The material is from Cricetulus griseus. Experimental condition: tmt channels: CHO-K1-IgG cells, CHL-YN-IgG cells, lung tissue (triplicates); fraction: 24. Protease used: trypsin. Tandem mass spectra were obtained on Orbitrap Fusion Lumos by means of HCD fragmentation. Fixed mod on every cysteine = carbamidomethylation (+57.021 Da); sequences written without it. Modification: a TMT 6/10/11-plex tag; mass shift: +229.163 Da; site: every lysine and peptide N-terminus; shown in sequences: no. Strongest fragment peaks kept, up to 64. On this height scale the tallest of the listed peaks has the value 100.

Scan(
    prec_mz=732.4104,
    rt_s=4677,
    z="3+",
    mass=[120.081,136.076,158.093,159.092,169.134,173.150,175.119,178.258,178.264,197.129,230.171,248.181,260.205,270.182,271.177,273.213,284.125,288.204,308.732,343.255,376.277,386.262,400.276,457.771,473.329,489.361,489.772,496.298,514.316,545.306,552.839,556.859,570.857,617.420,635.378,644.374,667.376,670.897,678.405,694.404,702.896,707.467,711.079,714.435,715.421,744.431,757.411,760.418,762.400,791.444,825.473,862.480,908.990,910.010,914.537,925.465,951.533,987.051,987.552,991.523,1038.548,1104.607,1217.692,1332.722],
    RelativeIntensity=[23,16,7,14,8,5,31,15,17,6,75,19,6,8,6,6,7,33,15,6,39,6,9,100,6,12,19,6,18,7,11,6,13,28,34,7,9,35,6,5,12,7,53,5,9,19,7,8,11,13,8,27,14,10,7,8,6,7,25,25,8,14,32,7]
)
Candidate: M[Oxidation]KEDIIEAFVQELR
Posterior probability: 99%
Molecular formula: C92[13C]8H165N21[15N]2O29S | Precursor mass error: +0.9 ppm | Intensity explained: 41% | Bond coverage: 11 of 13 | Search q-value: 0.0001 | Precursor neutral mass: 2194.209 Da | Order not fixed by the main ion series: K2-E3, Q11-E12
Marked peaks:
120.081	immonium F
158.093	y1-NH3
175.119	y1
230.171	cleaved tag
271.177	y2-NH3
288.204	y2
489.772	b4 2+
545.306	y4
644.374	y5
667.376	b7 2+
702.896	b8 2+
711.079	precursor-CH4SO 3+
715.421	internal KEDI
791.444	y6
862.480	y7
910.010	y13 2+
914.537	b4-CH4SO
991.523	y8
1104.607	y9
1217.692	y10
1332.722	y11